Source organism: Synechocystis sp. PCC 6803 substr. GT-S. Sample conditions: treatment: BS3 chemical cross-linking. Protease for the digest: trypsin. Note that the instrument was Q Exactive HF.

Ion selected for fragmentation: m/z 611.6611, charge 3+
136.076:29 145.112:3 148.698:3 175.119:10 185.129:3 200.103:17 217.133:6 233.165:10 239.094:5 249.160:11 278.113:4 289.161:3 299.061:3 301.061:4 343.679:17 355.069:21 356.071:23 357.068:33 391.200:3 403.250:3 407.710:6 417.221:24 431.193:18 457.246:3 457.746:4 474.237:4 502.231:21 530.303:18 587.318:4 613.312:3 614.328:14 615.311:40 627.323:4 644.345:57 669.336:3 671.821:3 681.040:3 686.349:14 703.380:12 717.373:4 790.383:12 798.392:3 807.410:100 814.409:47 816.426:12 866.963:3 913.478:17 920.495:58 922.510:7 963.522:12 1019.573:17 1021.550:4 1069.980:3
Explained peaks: 175.12 is y1, 289.16 is y2, 417.22 is y3, 530.30 is y4, 644.35 is y5, 807.41 is y6, 920.50 is y7, 1019.57 is y8, 431.19 is b4, 502.23 is b5, 615.31 is b6, 686.35 is b7, 814.41 is b8, 913.48 is b9, 627.32 is y5-NH3, 790.38 is y6-NH3, 217.13 is a2, 474.24 is a5, 587.32 is a6, 185.13 is int AL, 200.10 is int AQ, 278.11 is int YN, 391.20 is int LYN, 136.08 is immonium Y
Putative peptide: PFADALAQVLYNLQNR (99%)
Matched intensity: 69%
Bond coverage: 12 of 15
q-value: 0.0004
Protein match: ATP synthase gamma chain (atpG, P17253)
Protein positions: 44-59
Order not shown by the fragments: P1-D4